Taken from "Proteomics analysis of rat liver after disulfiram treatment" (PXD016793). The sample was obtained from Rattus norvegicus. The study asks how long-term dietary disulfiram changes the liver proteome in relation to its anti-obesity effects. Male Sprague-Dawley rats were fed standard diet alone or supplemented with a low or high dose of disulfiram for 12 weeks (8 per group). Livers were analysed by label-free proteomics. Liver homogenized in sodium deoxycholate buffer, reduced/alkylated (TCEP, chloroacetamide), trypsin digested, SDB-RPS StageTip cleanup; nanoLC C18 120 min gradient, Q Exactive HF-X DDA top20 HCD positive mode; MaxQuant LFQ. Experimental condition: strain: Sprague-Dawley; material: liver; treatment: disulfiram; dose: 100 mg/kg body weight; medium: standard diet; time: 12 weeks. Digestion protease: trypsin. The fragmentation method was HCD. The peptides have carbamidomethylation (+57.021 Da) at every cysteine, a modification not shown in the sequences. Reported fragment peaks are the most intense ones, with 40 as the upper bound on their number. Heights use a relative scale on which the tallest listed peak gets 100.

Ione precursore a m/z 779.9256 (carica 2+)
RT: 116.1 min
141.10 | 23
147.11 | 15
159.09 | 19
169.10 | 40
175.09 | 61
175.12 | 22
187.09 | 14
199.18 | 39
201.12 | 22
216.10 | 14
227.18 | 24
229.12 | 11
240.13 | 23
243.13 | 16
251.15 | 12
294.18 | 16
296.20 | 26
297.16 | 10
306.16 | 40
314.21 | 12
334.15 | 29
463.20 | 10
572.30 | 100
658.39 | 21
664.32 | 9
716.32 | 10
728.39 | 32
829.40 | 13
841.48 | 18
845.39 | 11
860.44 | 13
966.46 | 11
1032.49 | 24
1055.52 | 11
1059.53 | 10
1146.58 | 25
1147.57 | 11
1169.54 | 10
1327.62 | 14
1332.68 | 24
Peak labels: {"147.11": "y1 +K", "572.30": "y5", "728.39": "y7 +GV", "841.48": "y8 +L", "1146.58": "y11 +SSM", "1332.68": "y13 +SV", "227.18": "b2 +II", "314.21": "b3 +S", "296.20": "b3-18", "199.18": "a2", "297.16": "internal-PAQ"}
Putative peptide: IISVSSMLGVPAQEK, 90%
PTMs: none
Elemental formula: C68H119N17O22S
Precursor error: -4.5 ppm
Bond coverage: 7 of 14
Residues whose order the peaks leave open: S5-M7, G9-V10, P11-E14
Probable co-eluting peptide: FWEVISDEHGIDPTGTYHGDSDLQLER/4 at m/z 779.86, with y1 175.12, b2 334.15, b3 463.20, y5 658.39, y7 860.44, y9 1032.49